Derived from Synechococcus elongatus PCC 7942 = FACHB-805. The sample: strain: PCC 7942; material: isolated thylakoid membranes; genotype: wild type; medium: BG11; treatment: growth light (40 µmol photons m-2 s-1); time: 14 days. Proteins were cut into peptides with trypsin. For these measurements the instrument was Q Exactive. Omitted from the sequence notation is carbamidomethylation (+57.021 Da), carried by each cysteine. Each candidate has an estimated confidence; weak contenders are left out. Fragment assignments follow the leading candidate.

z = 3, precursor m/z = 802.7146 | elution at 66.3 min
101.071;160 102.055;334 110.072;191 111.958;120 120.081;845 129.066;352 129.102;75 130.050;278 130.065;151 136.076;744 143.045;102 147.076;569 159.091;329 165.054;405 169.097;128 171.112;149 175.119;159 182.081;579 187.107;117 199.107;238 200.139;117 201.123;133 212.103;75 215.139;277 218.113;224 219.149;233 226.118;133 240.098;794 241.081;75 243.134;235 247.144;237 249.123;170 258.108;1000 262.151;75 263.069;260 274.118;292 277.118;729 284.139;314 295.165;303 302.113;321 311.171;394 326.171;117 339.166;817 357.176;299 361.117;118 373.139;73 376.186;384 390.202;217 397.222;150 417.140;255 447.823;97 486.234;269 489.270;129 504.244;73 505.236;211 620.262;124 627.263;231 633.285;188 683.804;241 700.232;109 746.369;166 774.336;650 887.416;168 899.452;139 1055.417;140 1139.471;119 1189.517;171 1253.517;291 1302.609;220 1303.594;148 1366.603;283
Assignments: y1 (182.081); y2 (295.165); y17^2 (887.416); b2 (258.108); b3 (357.176); b4 (504.244); b5 (633.285); b6 (746.369); y10-NH3 (1189.517); b2-H2O (240.098); b2-NH3 (241.081); b3-H2O (339.166); b4-H2O (486.234); a1 (102.055); VFE internal (376.186); FEL internal (390.202); VFEL internal (489.270); immonium Q (101.071); immonium H (110.072); immonium F (120.081); immonium Y (136.076)
Match: EQVFELPTGGAAVM[+15.9949]HEGDNLLY - 0.90
Molecular formula: C106H160N26O36S; Theoretical neutral mass: 2405.1209 Da; Error: +0.4 ppm; Explained intensity: 42%; Bonds covered: 7 of 21; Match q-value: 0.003; Precursor neutral mass: 2405.122 Da; Specificity: one end was not made by the enzyme